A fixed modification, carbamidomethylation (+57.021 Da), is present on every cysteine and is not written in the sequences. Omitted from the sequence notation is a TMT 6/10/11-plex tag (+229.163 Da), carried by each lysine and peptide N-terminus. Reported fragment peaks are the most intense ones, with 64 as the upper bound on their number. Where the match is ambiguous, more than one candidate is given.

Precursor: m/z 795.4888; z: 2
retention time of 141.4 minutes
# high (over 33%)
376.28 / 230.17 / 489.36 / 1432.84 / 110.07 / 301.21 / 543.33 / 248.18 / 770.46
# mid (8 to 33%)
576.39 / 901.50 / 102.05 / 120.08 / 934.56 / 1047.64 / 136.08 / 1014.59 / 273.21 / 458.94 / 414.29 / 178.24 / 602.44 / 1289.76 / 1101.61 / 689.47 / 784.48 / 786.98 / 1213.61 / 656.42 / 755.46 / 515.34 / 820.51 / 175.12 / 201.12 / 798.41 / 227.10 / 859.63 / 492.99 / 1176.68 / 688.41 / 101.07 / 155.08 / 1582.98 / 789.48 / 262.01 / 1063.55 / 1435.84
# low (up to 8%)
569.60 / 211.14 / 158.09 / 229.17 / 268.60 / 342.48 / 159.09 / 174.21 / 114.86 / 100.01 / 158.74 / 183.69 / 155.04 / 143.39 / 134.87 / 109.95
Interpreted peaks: 376.28 y1 +K, 489.36 y2 +L, 576.39 y3 +S, 689.47 y4 +I, 820.51 y5 +M, 934.56 y6 +N, 1047.64 y7 +L, 1176.68 y8 +E, 1289.76 y9 +L, 301.21 b1 +A, 414.29 b2 +L, 543.33 b3 +E, 656.42 b4 +L, 770.46 b5 +N, 901.50 b6 +M, 1014.59 b7 +I, 1101.61 b8 +S, 273.21 a1, 515.34 a3, 786.98 parent-17^2+, 201.12 internal IS, 102.05 E immonium, 230.17 intact tag
Peptide call: ALELNMISLK
Confidence: very strong, 99%
Calculated mass: 1588.9628 Da | Bonds covered: 9 of 9 | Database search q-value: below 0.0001 | Precursor neutral mass: 1588.963 Da | Residues the ladder does not order: none

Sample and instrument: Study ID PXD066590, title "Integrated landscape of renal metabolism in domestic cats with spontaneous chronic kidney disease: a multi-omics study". Source organism: Felis catus. Sample details: material: kidney cortex. For digestion, trypsin was used. Instrument used: Orbitrap Fusion Lumos.